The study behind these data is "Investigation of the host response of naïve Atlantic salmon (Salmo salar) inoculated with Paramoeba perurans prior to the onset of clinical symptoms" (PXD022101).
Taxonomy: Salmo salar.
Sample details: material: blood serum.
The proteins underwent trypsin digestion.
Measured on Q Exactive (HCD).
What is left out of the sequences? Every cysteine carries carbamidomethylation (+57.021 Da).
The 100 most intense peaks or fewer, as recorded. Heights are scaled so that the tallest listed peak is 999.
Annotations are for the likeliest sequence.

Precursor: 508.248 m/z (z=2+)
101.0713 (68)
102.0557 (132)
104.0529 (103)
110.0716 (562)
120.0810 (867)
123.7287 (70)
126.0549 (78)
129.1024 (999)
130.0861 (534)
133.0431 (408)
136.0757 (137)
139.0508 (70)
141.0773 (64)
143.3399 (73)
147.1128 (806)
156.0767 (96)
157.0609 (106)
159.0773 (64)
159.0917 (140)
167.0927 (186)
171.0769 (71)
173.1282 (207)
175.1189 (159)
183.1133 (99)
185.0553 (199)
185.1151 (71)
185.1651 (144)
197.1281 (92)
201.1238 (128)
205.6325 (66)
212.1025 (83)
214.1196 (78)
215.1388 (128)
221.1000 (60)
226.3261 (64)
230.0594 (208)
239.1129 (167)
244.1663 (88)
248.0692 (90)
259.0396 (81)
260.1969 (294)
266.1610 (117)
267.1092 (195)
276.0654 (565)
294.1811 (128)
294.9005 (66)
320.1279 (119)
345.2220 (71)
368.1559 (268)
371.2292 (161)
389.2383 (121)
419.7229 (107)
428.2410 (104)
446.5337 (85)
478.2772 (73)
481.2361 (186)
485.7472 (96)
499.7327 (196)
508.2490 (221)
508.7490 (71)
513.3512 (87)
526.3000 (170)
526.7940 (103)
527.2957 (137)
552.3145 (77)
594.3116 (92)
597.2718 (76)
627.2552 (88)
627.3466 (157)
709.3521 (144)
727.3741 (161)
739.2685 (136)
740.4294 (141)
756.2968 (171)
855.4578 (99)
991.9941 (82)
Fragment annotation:
147.1128 → y1
260.1969 → y2
389.2383 → y3
526.3000 → y4
627.3466 → y5
740.4294 → y6
855.4578 → y7
276.0654 → b2
627.2552 → b5
756.2968 → b6
129.1024 → y1-H2O
130.0861 → y1-NH3
371.2292 → y3-H2O
419.7229 → y7-NH3 2+
133.0431 → a1
248.0692 → a2
499.7327 → p-NH3 2+
508.2490 → p 2+
368.1559 → internal THE
102.0557 → imm(E)
110.0716 → imm(H)
508.7490 → p 2+ isotope
Best match: CDLTHEIK
Estimated probability: 99%
Alternatives: none
Modifications: only the fixed ones
Elemental formula: C42H70N12O15S
Explained intensity: 49%
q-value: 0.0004
Cleavage: one end was not made by the enzyme